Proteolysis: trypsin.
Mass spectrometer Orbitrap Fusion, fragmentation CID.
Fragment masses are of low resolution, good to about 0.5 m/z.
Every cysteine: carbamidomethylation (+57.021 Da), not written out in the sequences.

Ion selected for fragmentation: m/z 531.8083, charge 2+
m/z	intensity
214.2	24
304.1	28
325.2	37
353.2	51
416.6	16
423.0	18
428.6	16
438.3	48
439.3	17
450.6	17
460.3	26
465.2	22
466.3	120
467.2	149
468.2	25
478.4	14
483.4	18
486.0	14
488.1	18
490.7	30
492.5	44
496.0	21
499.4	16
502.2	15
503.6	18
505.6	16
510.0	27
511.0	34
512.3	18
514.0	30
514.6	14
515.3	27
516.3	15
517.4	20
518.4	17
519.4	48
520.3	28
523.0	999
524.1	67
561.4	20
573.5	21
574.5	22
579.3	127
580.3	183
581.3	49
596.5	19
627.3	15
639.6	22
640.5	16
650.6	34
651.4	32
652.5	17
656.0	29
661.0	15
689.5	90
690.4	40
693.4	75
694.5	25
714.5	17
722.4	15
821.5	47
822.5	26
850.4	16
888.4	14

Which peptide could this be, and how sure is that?
1. QLGAILYER, probability 99%

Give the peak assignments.
a2: 214.2
y2: 304.1
b4-NH3: 353.2
b5-NH3: 466.3
y3: 467.2
y3 isotope: 468.2
prec-H2O 2+: 523.0
b6-NH3: 579.3
y4: 580.3
y4 isotope: 581.3
y5: 693.4
y5 isotope: 694.5
y7: 821.5
y7 isotope: 822.5